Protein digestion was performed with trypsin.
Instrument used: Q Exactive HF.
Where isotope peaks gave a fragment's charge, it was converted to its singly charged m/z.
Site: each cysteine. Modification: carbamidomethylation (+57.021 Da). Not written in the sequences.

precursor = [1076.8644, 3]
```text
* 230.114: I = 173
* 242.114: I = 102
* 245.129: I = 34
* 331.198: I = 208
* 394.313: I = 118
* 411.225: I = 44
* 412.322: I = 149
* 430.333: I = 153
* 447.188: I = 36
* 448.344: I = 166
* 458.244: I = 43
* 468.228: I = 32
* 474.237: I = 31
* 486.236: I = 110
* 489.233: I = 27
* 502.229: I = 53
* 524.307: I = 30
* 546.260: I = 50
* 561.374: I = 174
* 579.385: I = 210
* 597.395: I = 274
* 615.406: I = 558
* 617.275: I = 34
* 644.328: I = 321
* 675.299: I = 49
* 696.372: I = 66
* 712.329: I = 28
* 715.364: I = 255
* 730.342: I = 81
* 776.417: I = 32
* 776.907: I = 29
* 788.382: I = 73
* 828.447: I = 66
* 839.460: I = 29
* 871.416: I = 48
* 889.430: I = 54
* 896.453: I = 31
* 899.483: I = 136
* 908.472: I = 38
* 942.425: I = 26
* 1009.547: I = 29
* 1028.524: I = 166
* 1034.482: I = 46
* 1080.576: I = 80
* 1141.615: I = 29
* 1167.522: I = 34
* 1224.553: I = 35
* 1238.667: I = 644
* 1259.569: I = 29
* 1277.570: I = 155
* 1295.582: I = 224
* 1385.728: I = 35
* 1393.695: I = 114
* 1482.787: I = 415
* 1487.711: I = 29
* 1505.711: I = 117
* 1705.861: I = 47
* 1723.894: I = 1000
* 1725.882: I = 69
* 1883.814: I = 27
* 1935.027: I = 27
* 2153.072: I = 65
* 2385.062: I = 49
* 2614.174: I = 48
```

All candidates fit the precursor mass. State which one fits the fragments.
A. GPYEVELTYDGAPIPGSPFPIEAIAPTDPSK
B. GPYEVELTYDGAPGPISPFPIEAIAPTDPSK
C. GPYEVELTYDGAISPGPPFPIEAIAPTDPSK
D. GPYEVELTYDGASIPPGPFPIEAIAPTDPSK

Best fit: A
For the b and y ions, the match counts are 20 for A, 18 for B, 18 for C and 18 for D.

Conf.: strong, 90%
Fragment assignments: 331.20 y3 | 644.33 y6 | 715.36 y7 | 828.45 y8 | 899.48 y9 | 1028.52 y10 | 1141.62 y11 | 1238.67 y12 | 1385.73 y13 | 1482.79 y14 | 1723.89 y17 | 447.19 b4 | 546.26 b5 | 675.30 b6 | 788.38 b7 | 889.43 b8 | 1167.52 b10 | 1224.55 b11 | 1295.58 b12 | 1505.71 b14 | 776.42 y15-H2O++ | 776.91 y15-NH3++ | 871.42 b8-H2O | 1034.48 b9-H2O | 1277.57 b12-H2O | 1487.71 b14-H2O | 242.11 int PGS | 245.13 int PF | 411.23 int PIEA | 486.24 int PGSPF | 489.23 int PYEV | 524.31 int PIEAI